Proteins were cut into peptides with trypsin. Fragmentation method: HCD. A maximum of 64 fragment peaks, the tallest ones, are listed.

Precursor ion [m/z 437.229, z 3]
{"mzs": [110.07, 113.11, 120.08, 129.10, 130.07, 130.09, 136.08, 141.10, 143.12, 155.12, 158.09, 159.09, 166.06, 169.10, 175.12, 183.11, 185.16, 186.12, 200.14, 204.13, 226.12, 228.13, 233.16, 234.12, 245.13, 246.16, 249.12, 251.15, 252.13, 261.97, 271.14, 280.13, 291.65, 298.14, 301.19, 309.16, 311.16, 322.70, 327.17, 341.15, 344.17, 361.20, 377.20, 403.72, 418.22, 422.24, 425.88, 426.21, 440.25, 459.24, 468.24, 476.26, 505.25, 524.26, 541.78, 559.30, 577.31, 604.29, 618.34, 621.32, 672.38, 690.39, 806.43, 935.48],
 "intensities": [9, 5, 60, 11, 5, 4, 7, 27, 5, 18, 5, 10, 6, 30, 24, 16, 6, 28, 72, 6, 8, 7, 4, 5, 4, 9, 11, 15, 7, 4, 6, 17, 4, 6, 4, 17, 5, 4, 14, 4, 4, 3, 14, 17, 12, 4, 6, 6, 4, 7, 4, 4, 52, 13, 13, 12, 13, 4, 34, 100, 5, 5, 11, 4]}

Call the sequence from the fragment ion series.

The neutral mass calculated from the precursor m/z 437.229 and charge 3+ is 1308.665 Da.

y ions read from the C-terminal end; the starting point is water plus a proton (19.018):
y1 175.12: +156.10 = R
y2 246.16: +71.04 = A
y3 377.20: +131.04 = M
y4 524.26: +147.06 = F
y5 621.32: +97.06 = P
y6 806.43: +185.11 = K(+57.02)
y7 935.48: +129.05 = E
What is left from the last y ion to MH+: 374.19 = a gap of unknown composition

These steps get as far as [gap 374.19]EK(cam)PFMAR, leaving the gaps open.

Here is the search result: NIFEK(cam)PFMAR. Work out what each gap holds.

374.19: NIF, 374.195 by calculation
Peptide mass: 1308.665 Da (calculated).

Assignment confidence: 0.90
Fragment annotation:
621.32 → y_5
200.14 → a_2
120.08 → F immonium
175.12 → y_1
403.72 → y_6²⁺
377.20 → y_3
524.26 → y_4
541.78 → y_8²⁺
806.43 → y_6
246.16 → y_2
228.13 → b_2
459.24 → y_7-H2O²⁺
311.16 → y_5²⁺
158.09 → y_1-NH3
604.29 → y_5-NH3
245.13 → internal PF
468.24 → y_7²⁺
935.48 → y_7